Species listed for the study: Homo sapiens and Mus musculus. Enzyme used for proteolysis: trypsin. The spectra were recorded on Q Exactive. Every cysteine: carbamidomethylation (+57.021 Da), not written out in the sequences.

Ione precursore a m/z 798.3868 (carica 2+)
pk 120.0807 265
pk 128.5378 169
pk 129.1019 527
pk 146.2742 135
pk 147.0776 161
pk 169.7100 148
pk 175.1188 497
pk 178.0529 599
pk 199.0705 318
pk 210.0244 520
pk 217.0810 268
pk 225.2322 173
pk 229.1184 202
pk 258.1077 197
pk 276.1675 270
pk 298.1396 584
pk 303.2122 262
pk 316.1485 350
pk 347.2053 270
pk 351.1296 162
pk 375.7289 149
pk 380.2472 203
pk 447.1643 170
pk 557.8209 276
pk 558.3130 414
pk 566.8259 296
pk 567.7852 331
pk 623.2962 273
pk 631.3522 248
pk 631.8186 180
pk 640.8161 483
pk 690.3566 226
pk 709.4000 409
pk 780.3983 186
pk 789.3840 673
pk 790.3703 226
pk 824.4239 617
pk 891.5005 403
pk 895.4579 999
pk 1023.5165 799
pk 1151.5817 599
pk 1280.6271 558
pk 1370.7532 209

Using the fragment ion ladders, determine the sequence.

The precursor sits at m/z 798.3868 with charge 2+, so the neutral mass is 1594.759 Da.

y ions in order from the C-terminus, measured from water plus a proton (19.018):
y1 175.1188: +156.1010 = R
y2 276.1675: +101.0487 = T
y3 347.2053: +71.0378 = A
y 709.4000: +362.1947 = a gap that this step does not resolve
y 824.4239: +115.0239 = D
y 895.4579: +71.0340 = A
y 1023.5165: +128.0586 = Q
y 1151.5817: +128.0652 = Q
y 1280.6271: +129.0454 = E
Remaining mass between the last y ion and MH+: 315.14 = a gap, perhaps E + W

b series | from N-terminus | start H+ (1.007):
b2 217.0810: +216.0737 = a gap, perhaps D + T, or E + S
b3 316.1485: +99.0675 = V

Partial sequence: [216.0737 Da]VEQQAD[362.1947 Da]ATR.

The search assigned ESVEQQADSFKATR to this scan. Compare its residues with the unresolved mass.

The gap of 216.0737 is ES, calculated 216.075.
The gap of 362.1947 is SFK, calculated 362.195.
Total: 1594.759 Da calculated, 1594.759 Da from the precursor.

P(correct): 99%
Labelled peaks: y1 +R 175.1188 | y2 +T 276.1675 | y3 +A 347.2053 | y6 +SFK 709.4000 | y7 +D 824.4239 | y8 +A 895.4579 | y9 +Q 1023.5165 | y10 +Q 1151.5817 | y11 +E 1280.6271 | y11++ 640.8161 | y12++ +V 690.3566 | b2 +ES 217.0810 | b3 +V 316.1485 | y10-NH3++ 567.7852 | y11-H2O++ 631.8186 | b2-H2O 199.0705 | b3-H2O 298.1396 | precursor-H2O++ 789.3840 | int VE 229.1184 | int EQ 258.1077 | imm. F 120.0807